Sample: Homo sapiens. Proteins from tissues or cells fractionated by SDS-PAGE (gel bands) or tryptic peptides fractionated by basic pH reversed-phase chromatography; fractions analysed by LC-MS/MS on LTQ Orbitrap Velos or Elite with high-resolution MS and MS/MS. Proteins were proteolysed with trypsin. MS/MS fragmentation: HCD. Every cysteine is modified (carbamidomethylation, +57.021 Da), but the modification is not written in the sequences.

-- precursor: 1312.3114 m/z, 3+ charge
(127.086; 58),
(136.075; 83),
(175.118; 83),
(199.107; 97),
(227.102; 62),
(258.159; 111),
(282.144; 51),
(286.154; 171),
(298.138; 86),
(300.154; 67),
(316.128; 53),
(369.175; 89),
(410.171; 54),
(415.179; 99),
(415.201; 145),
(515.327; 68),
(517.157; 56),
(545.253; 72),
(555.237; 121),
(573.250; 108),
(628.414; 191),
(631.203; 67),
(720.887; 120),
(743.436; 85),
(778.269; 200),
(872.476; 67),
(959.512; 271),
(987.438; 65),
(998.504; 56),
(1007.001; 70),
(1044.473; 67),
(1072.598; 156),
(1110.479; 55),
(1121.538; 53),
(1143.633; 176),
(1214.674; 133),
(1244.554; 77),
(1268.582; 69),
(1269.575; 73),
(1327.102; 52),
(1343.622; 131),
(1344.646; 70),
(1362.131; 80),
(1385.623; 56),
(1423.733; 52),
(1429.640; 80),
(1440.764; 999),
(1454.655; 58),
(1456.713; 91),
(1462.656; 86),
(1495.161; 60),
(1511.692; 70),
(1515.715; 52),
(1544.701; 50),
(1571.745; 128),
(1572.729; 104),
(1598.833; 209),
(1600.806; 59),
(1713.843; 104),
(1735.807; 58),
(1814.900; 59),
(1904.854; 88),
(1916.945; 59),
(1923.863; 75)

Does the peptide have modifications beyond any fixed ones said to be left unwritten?
Affirmative: deamidation on N21.

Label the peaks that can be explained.
175.118 y1, 515.327 y4, 628.414 y5, 743.436 y6, 872.476 y7, 959.512 y8, 1072.598 y9, 1143.633 y10, 1214.674 y11, 1440.764 y13, 720.887 y13++, 1598.833 y15, 1713.843 y16, 1814.900 y17, 1007.001 y19++, 286.154 b2, 415.201 b3, 987.438 b9, 1244.554 b11, 1343.622 b12, 1456.713 b13, 1571.745 b14, 1423.733 y13-NH3, 998.504 y19-NH3++, 1904.854 b17-H2O, 258.159 a2, 199.107 int(TP), 227.102 int(PE), 282.144 int(ELG-H2O), 298.138 int(PEA), 300.154 int(ELG), 316.128 int(WE), 369.175 int(PEAA), 415.179 int(PTTN[+0.9840]), 573.250 int(PTTN[+0.9840]GT), 136.075 Imm-Y

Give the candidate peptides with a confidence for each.
VWELGGCANKEVLDYSTPTTN[+0.9840]GTPEAALSEDINLIR (strong) or VWELGGCANKEVLDYSTPTTNGTPEAALSEDINLIR selected as M+1 (very weak)
The 1 Da shift has two readings: isotope or deamidation.